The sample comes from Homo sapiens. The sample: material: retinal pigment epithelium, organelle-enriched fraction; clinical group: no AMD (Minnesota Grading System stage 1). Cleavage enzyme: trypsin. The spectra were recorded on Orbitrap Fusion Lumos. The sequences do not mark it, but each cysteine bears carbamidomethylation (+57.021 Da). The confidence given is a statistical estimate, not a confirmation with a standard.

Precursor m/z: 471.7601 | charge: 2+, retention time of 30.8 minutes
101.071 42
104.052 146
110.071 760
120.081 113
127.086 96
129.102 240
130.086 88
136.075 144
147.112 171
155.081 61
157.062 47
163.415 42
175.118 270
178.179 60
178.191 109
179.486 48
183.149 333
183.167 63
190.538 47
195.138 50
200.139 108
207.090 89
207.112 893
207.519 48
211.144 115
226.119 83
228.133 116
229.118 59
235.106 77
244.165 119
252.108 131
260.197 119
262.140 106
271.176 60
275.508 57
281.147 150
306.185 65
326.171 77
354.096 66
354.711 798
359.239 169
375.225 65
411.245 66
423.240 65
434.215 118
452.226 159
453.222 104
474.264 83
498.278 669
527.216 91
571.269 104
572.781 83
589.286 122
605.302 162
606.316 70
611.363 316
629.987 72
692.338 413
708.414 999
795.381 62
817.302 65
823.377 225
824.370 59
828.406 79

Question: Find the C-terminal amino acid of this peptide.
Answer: Arginine, R.

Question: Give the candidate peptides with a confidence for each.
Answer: SFPISHVR (prob. 0.98)

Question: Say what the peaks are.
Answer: 110.071 is H immonium | 120.081 is F immonium | 175.118 is y1 | 183.149 is int PI-CO | 207.112 is a2 | 211.144 is int PI | 235.106 is b2 | 306.185 is y5^2 | 354.711 is y6^2 | 411.245 is y3 | 498.278 is y4 | 611.363 is y5 | 708.414 is y6